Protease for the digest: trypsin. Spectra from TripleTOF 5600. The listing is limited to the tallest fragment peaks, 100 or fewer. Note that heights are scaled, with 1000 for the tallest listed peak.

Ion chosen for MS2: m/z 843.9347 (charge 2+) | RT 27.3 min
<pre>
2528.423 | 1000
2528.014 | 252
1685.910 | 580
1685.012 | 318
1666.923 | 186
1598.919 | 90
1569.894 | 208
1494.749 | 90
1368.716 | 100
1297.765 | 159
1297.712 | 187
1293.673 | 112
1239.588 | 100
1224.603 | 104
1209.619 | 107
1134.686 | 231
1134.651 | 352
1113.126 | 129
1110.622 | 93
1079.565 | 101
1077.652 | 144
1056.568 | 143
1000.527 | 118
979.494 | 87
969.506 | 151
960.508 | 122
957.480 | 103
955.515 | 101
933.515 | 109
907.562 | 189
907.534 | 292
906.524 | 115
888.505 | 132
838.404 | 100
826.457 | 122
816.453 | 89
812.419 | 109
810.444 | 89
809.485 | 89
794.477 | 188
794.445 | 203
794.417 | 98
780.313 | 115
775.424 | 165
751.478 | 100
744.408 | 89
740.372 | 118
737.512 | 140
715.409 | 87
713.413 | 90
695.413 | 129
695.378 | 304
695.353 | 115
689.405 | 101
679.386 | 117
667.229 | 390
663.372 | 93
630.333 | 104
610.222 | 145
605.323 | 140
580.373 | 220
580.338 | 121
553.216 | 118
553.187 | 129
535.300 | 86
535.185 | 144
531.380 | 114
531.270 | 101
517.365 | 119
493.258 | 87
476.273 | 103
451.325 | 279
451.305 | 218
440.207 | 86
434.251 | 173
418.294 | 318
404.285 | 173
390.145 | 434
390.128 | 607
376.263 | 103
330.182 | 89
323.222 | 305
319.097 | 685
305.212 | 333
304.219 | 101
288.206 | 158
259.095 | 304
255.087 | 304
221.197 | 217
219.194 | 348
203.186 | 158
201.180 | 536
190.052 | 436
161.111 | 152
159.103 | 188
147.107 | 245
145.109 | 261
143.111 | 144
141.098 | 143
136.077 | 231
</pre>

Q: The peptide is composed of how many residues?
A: Number of residues: 12.

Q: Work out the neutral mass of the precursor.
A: Applying (m/z − 1.00728) × 2 yields 1685.855 Da.

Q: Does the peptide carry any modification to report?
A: Yes. Modification list: acetylation on the N-terminus, oxidation on M1 and an iTRAQ 8-plex tag on K12.

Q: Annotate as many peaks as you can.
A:
- 451.305: y1
- 695.378: y3
- 794.445: y4
- 907.534: y5
- 1077.652: y7
- 1134.651: y8
- 1297.712: y9
- 190.052: b1
- 319.097: b2
- 390.128: b3
- 553.187: b4
- 610.222: b5
- 667.229: b6
- 780.313: b7
- 535.185: b4-H2O
- 136.077: imm(Y)

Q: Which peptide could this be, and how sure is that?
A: (+42.01)-M(+15.99)EAYGGILVDEK(+304.21) [very strong, 99%]

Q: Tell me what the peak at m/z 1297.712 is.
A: The annotation at m/z 1297.712 is y9, which stands for the last 9 residues (YGGILVDEK), charge 1+.

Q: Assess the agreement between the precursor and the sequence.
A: Using the theoretical m/z of 843.9317, one obtains an error of +3.5 ppm.

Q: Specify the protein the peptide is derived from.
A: DNA replication licensing factor MCM6 (Ahy_A04g020726, A0A445DIN1), residues 1 to 12 (shared; other genes: 1).